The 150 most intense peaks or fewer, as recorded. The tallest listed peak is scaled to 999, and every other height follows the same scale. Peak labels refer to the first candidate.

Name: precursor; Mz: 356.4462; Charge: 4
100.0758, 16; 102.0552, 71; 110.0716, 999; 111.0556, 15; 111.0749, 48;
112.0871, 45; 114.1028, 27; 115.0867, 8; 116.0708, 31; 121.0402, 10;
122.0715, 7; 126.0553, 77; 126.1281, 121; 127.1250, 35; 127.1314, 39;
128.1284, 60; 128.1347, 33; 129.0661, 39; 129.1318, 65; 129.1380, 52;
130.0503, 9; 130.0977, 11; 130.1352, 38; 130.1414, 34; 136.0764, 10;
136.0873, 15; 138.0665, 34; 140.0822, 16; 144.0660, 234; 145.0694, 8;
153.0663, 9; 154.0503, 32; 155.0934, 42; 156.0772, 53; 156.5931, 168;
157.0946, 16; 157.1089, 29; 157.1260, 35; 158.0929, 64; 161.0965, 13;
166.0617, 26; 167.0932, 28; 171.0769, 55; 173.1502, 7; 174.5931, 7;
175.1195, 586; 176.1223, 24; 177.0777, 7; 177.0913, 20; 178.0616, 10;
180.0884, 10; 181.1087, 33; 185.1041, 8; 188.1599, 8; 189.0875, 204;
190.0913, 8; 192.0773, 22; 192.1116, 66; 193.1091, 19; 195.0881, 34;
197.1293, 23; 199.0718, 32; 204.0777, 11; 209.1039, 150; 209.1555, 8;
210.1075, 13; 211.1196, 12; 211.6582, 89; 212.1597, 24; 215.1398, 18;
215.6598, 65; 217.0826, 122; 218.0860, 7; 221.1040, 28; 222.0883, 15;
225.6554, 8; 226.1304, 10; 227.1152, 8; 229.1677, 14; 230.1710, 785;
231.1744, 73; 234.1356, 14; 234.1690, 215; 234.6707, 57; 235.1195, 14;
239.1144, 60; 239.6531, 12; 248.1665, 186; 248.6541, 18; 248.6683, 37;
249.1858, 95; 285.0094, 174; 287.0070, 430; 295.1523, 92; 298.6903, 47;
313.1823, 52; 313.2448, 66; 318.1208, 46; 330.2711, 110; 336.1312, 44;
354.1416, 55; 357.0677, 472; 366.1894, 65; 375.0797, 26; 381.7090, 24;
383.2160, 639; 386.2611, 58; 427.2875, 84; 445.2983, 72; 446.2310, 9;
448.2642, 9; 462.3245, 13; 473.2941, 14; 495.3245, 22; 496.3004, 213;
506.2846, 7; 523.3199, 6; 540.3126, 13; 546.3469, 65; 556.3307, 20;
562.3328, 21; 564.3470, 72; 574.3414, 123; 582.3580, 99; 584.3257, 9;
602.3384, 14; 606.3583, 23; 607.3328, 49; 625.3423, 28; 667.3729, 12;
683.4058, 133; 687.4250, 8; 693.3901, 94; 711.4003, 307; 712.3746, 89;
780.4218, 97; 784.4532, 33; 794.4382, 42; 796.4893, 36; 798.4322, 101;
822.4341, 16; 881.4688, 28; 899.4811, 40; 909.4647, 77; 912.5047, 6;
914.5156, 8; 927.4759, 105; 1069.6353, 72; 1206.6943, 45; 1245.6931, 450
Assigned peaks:
ion	m/z
imm(E)	102.0552
imm(H)	110.0716
imm(H) iso1	111.0749
imm(R-NH3)	112.0871
reporter	126.1281
reporter	127.1250
reporter	127.1314
reporter	128.1284
reporter	128.1347
reporter	129.1318
reporter	129.1380
reporter	130.1352
reporter	130.1414
y2++	156.5931
y2++ iso1	157.0946
y1-H2O+	157.1089
y1-NH3+	158.0929
y1+	175.1195
y1+ iso1	176.1223
int AH-CO	181.1087
a2+	189.0875
a2+ iso1	190.0913
y3++	192.1116
b2-H2O+	199.0718
int AH	209.1039
int AH iso1	210.1075
int TH-CO	211.1196
b2+	217.0826
b2+ iso1	218.0860
int TH-H2O	221.1040
cleaved tag	230.1710
cleaved tag iso1	231.1744
int TH	239.1144
y4++	248.6541
y2-NH3+	295.1523
b3-H2O+	336.1312
b3+	354.1416
y3-NH3+	366.1894
y3+	383.2160
int K(+229.16)S-H2O	427.2875
int K(+229.16)S	445.2983
int HK(+229.16)	495.3245
y4+	496.3004
int K(+229.16)SE-H2O	556.3307
int HK(+229.16)S-H2O	564.3470
int K(+229.16)SE	574.3414
int HK(+229.16)S	582.3580
y5-H2O+	607.3328
y5+	625.3423
a4+	683.4058
int K(+229.16)SEI	687.4250
b4-H2O+	693.3901
b4+	711.4003
y6+	712.3746
b5-H2O+	780.4218
b5+	798.4322
a6+	899.4811
b6-H2O+	909.4647
b6+	927.4759
y7+	1069.6353
y8+	1206.6943
Plausible peptides:
  DTHK(+229.16)SEIAHR (almost certain)
Formula: C57[13C]4H100N19[15N]O19; Calculated monoisotopic mass: 1421.7578 Da; Error: -1.5 ppm; Intensity explained: 62%; Cleavages seen: 8 of 9; Protein's organism: Bos taurus; Precursor neutral mass: 1421.756 Da; Stretches of unproven order: D1-T2

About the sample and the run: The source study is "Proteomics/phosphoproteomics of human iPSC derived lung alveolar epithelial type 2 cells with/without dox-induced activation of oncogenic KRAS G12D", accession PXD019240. Source species: Homo sapiens. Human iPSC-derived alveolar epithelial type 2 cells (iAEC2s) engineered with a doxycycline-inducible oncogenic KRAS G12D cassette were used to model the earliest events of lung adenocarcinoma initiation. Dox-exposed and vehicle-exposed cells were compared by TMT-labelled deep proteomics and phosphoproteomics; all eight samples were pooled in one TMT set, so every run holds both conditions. The sample was digested using trypsin. The peptides were measured on Q Exactive HF-X. The software merged each recognised isotope cluster into one peak at charge 1.